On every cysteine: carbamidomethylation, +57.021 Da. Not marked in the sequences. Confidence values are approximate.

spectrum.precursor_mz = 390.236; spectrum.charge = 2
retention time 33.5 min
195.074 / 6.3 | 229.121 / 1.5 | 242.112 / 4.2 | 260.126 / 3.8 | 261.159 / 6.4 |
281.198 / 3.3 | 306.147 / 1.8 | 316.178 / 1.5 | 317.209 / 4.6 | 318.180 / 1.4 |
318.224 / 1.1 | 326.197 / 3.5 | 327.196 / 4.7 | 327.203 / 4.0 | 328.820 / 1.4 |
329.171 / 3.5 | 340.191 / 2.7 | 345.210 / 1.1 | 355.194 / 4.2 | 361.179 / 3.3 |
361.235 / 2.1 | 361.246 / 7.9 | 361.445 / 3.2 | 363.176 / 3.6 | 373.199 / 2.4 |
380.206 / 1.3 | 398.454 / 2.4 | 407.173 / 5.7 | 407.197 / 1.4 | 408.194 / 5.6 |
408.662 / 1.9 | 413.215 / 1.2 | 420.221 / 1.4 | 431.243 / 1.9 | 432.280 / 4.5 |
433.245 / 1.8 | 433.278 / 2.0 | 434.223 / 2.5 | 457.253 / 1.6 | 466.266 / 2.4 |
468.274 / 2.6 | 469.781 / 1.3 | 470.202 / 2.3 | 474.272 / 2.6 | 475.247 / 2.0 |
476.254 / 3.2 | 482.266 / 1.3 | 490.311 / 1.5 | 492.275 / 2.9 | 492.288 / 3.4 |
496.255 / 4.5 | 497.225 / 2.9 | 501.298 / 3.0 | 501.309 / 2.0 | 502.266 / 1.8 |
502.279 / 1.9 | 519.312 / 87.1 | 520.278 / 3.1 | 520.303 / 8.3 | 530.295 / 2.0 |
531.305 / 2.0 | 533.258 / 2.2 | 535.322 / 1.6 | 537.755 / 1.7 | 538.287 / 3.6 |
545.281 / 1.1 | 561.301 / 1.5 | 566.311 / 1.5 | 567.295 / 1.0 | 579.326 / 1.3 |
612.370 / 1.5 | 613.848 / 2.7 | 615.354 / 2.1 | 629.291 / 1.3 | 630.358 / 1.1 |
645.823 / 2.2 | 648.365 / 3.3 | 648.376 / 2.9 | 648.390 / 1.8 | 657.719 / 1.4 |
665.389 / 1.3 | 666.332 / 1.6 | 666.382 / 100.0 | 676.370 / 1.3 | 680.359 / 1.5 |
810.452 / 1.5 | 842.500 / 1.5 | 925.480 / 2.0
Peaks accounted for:
int. SAT-H2O: 242.112
int. SAT: 260.126
b2: 261.159
int. FSA: 306.147
y3: 361.246
y4: 432.280
y5-H2O: 501.298
b5-H2O: 502.266
y5: 519.312
b5: 520.278
b6-H2O: 615.354
y6-H2O: 648.376
y6: 666.382
Top candidate: LFSATLK [95%]
Mods: none
Elemental formula: C37H62N8O10
Calculated mass: 778.4589 Da
Intensity explained: 56%
Protein: Large ribosomal subunit protein uL18 (rpl18, A0ABY6HXU5)
Precursor neutral mass: 778.457 Da

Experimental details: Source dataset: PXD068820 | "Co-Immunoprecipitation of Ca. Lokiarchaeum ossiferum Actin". Sample origin: Candidatus Lokiarchaeum ossiferum. The protein sample was treated with trypsin for digestion. These spectra were measured on timsTOF HT.